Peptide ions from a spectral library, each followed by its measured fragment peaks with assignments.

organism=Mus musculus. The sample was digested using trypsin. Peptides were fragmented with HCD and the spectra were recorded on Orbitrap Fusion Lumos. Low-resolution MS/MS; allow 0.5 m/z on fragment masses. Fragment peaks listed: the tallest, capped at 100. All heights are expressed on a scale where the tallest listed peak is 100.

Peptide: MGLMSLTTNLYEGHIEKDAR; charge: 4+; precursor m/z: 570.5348
[129.1, 44]
[136.1, 81] [Y immonium]
[157.2, 25] [y1-H2O]
[173.1, 27]
[175.1, 37] [y1]
[185.2, 63]
[201.1, 25]
[213.2, 38]
[215.1, 30]
[243.1, 23]
[246.2, 100] [y2]
[258.2, 29]
[302.2, 30] [b3]
[343.3, 13] [y3-H2O]
[358.3, 13]
[359.3, 25]
[361.2, 22] [y3]
[371.2, 19]
[451.9, 18]
[456.5, 24]
[463.4, 29] [y8^2+]
[471.4, 39]
[472.3, 21]
[492.3, 17] [a5]
[528.4, 23]
[549.0, 26]
[587.3, 28] [y15^3+]
[601.4, 24]
[609.5, 63] [y10^2+]
[610.5, 22]
[618.4, 29] [y5]
[666.1, 32] [y11^2+]
[691.4, 20]
[714.5, 23]
[718.5, 21]
[723.5, 25]
[731.3, 25] [y6]
[773.6, 24] [y13^2+]
[786.5, 35]
[811.5, 40]
[815.5, 17]
[816.5, 30]
[824.5, 19]
[882.6, 17]
[899.5, 20]
[906.2, 11]
[915.1, 13] [y16-H2O^2+]
[925.5, 30] [y8]
[926.5, 10] [y8 isotope]
[929.5, 65]
[972.5, 11]
[1028.7, 10]
[1038.6, 5]
[1047.7, 5]
[1053.6, 5]
[1054.6, 21] [y9]
[1055.6, 10] [y9 isotope]
[1112.4, 3]
[1133.4, 2]
[1139.6, 2]
[1167.6, 4]
[1182.6, 2]
[1199.7, 3] [y10-H2O]
[1200.5, 3]
[1217.7, 8] [y10]
[1218.7, 5] [y10 isotope]
[1219.6, 4]
[1277.5, 3]
[1283.7, 3]
[1300.7, 3]
[1301.6, 3]
[1302.8, 2]
[1311.5, 2]
[1340.6, 2]
[1380.7, 2]
[1494.3, 1]
[1530.6, 2] [b14-H2O]
[1547.6, 1]
Confidence: secure